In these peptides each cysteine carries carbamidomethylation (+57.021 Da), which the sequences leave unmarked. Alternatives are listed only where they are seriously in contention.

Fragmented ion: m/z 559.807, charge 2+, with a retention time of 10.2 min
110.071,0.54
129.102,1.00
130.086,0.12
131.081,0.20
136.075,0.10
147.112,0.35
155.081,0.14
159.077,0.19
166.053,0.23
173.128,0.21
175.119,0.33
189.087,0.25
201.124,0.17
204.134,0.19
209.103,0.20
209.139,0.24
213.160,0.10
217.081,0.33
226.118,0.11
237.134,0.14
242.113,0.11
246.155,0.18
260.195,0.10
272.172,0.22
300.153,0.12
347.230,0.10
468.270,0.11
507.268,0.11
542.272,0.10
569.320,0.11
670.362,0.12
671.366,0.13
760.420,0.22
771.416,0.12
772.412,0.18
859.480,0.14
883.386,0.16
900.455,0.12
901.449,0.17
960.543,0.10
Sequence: SATVEIQDKK
Posterior probability: 0.85
PTMs: none
Theoretical neutral mass: 1117.5979 Da
Matched intensity: 31%
Bonds covered: 4 of 9
Precursor neutral mass: 1117.599 Da
Stretches of unproven order: S1-A2, E5-K9
Labelled peaks:
ion	m/z
y1-H2O	129.102
y1-NH3	130.086
a2	131.081
y1	147.112
b2	159.077
b3-H2O	242.113
y6	760.420
y7	859.480
y8	960.543

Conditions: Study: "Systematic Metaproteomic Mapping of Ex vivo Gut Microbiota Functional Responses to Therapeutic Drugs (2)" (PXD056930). The study tests how 312 therapeutic compounds affect the metaproteomes of six ex vivo cultured human gut microbiota, looking at functional redundancy and antimicrobial resistance proteins. This deposit holds two label-free runs from the drug-screen plates. Recorded for this sample: organism: human gut metagenome; material: feces (ex vivo cultured gut microbiota). The digesting enzyme was trypsin. The fragmentation method was HCD, and the measurements were made on Orbitrap Exploris 480.